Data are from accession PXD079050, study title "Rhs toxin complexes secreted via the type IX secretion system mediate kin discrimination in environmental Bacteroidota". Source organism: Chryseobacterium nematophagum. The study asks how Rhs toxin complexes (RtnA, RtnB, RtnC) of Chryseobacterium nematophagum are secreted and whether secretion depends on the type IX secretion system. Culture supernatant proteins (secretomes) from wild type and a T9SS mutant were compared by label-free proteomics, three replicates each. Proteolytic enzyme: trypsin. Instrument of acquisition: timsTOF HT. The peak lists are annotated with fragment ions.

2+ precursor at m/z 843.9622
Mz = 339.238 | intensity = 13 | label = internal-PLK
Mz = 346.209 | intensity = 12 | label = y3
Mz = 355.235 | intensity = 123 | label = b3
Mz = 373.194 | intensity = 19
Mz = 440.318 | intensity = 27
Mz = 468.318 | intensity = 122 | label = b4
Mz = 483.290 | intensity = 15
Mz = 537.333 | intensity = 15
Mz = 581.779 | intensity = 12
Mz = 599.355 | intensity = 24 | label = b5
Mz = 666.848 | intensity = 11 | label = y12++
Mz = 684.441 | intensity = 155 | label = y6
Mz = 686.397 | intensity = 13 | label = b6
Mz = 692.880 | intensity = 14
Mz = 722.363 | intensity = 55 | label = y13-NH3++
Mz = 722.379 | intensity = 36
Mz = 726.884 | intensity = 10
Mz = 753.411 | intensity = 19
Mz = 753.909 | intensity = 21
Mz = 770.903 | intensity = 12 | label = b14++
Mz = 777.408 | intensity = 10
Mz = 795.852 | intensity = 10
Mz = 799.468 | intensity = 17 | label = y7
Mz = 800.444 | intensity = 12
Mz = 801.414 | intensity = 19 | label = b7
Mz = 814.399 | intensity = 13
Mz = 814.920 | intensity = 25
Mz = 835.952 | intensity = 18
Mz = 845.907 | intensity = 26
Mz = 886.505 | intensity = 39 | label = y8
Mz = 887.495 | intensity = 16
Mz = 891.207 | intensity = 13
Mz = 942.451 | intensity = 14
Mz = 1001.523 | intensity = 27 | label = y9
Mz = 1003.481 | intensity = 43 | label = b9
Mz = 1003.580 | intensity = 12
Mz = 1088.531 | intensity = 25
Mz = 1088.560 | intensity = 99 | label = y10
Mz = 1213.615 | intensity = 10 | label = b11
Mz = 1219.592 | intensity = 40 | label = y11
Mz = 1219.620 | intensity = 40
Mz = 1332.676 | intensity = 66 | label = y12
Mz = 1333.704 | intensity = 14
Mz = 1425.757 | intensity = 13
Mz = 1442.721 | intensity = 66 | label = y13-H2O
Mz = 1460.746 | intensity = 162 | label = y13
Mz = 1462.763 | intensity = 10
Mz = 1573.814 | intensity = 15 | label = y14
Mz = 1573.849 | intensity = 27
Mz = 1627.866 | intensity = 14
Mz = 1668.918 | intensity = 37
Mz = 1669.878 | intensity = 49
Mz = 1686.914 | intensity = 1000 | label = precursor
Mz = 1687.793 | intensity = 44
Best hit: LIQLMSDSDPLKAQK
Certainty: 99%
Also possible: n/a
Chemical formula: C73H127N19O24S
Theoretical neutral mass: 1685.9022 Da
Backbone bonds with an ion: 12 of 14
Observed mass: 1685.910 Da